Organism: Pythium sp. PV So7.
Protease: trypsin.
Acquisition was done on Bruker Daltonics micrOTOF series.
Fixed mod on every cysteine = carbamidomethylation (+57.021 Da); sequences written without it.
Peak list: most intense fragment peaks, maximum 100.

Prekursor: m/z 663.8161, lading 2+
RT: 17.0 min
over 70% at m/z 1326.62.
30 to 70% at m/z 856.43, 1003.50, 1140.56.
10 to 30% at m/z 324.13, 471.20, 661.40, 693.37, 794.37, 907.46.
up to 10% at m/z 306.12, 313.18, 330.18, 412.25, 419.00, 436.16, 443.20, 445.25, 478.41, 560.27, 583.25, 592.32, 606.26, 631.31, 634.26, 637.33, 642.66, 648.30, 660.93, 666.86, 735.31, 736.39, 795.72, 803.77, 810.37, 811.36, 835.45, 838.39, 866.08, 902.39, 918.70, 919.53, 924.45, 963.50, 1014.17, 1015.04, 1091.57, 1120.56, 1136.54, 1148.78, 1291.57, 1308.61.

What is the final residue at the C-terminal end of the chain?
The residue is arginine (R).

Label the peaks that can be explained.
| m/z | ion |
|---|---|
| 445.25 | y4 |
| 592.32 | y5 |
| 693.37 | y6 |
| 856.43 | y7 |
| 1003.50 | y8 |
| 1140.56 | y9 |
| 324.13 | b3 |
| 471.20 | b4 |
| 634.26 | b5 |
| 735.31 | b6 |
| 306.12 | b3-H2O |
| 443.20 | a4 |
| 1326.62 | precursor |

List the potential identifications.
1) GEHFYTFAAQR: 99%